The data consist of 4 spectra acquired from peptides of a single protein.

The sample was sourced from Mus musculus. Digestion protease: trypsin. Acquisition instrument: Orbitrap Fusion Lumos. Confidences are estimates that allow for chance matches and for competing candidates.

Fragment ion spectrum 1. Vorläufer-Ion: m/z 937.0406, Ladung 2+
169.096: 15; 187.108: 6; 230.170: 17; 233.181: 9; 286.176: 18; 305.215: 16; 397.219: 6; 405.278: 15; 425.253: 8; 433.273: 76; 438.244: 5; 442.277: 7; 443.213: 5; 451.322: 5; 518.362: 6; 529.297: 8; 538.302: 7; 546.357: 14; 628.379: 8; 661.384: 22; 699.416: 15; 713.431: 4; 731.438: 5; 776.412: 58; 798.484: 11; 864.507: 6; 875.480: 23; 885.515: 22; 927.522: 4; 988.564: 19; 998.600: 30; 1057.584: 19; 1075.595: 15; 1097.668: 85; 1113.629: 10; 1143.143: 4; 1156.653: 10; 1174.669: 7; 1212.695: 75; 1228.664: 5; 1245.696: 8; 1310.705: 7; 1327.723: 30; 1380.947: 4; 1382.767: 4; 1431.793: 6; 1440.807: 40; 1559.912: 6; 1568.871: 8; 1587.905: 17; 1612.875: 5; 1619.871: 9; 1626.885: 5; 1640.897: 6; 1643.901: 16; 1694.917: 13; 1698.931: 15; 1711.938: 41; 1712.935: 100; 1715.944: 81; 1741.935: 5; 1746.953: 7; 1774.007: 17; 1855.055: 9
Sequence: (+304.21)-QIDDVLSVASVRPAV
Estimated confidence: high, 99%
Next best: -
Assignments:
ion	m/z
int. PA	169.096
int. SV	187.108
y3	286.176
whole tag	305.215
a1	405.278
y4-17	425.253
b1	433.273
y4	442.277
int. IDDV	443.213
a2	518.362
b2	546.357
y6	628.379
b3	661.384
y7	699.416
b4	776.412
y8	798.484
b5	875.480
y9	885.515
b6	988.564
y10	998.600
b7-18	1057.584
b7	1075.595
y11	1097.668
b8-18	1156.653
b8	1174.669
y12	1212.695
b9-17	1228.664
b9	1245.696
y13-17	1310.705
y13	1327.723
b11	1431.793
y14	1440.807
a12	1559.912
b12	1587.905

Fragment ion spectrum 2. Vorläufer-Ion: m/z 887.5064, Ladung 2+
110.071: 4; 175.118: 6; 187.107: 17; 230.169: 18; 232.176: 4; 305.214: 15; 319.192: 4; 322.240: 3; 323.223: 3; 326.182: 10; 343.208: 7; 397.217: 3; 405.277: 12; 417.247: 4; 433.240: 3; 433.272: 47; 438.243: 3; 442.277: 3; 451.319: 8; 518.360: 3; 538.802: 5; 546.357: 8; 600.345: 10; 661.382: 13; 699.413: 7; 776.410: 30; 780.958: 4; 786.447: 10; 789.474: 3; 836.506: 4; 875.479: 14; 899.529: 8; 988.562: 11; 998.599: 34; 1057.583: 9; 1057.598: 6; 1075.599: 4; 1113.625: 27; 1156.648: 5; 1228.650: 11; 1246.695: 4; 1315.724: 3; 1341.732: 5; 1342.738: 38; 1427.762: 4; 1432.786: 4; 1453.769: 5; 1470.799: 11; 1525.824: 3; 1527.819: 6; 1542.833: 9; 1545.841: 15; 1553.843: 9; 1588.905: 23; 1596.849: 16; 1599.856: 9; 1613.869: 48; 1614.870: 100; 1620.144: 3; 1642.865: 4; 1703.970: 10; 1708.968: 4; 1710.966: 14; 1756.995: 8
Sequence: (+304.21)-QIDDVLSVASVRPA
Estimated confidence: high, 99%
Next best: -
Assignments:
ion	m/z
y2	187.107
whole tag	305.214
y3-17	326.182
y3	343.208
a1	405.277
b1	433.272
y4	442.277
a2	518.360
b2	546.357
y6	600.345
b3	661.382
y7	699.413
b4	776.410
y8	786.447
b5	875.479
y9	899.529
b6	988.562
y10	998.599
b7-18	1057.583
b7	1075.599
y11	1113.625
b8-18	1156.648
y12	1228.650
y13	1341.732

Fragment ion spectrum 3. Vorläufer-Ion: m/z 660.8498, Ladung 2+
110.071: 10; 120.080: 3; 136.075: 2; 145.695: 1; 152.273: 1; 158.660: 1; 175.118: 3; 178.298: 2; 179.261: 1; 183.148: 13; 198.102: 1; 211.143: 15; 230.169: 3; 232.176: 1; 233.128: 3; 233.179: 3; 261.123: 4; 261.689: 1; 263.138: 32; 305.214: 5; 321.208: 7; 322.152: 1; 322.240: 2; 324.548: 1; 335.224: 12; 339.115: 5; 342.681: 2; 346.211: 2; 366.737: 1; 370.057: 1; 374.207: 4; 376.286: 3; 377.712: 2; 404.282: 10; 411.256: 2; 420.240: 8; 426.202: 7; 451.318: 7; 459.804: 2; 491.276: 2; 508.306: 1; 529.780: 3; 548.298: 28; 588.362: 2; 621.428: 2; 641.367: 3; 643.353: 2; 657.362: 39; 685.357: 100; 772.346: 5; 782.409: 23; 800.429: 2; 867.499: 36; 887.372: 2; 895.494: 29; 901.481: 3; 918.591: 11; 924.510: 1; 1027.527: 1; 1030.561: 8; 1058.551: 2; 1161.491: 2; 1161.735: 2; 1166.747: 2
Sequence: (+304.21)-DAGHPLYPF
Estimated confidence: high, 99%
Next best: -
Assignments:
ion	m/z
immonium H	110.071
immonium F	120.080
immonium Y	136.075
int. PL-28	183.148
int. PL	211.143
int. YP-28	233.128
int. YP	261.123
y2	263.138
whole tag	305.214
int. PLY	374.207
b1	420.240
y3	426.202
b2	491.276
b7^2	529.780
b3	548.298
a4	657.362
b4	685.357
b5	782.409
a6	867.499
b6	895.494
a7	1030.561
b7	1058.551

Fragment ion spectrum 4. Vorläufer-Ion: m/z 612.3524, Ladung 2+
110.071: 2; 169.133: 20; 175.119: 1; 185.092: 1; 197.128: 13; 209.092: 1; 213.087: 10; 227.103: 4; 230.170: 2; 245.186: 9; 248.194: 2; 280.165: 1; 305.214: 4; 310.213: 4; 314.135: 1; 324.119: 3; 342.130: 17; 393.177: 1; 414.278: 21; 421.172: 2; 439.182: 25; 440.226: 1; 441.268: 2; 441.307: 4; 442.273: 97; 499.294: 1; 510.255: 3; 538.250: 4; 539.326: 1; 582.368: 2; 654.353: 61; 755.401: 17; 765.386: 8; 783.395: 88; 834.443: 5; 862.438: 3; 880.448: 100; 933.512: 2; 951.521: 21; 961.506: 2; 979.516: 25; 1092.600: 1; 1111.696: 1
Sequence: (+304.21)-HPDEPVLL
Estimated confidence: high, 99%
Next best: -
Assignments:
ion	m/z
immonium H	110.071
int. PV-28	169.133
int. PD-28	185.092
int. PV	197.128
int. EP-18	209.092
int. PD	213.087
int. EP	227.103
y2	245.186
whole tag	305.214
int. PVL	310.213
int. PDE-18	324.119
int. PDE	342.130
a1	414.278
int. PDEP	439.182
y4	441.307
b1	442.273
int. PDEPV	538.250
b2	539.326
b3	654.353
a4	755.401
b4-18	765.386
b4	783.395
b5-18	862.438
b5	880.448
a6	951.521
b6-18	961.506
b6	979.516
b7	1092.600

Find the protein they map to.
Aldo-keto reductase family 1 member A1 (Akr1a1, Q9JII6).

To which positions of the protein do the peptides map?
QIDDVLSVASVRPA (168-181), QIDDVLSVASVRPAV (168-182), HPDEPVLL (222-229), DAGHPLYPF (313-321).

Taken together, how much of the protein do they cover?
Covered residues: 32/325 (10%).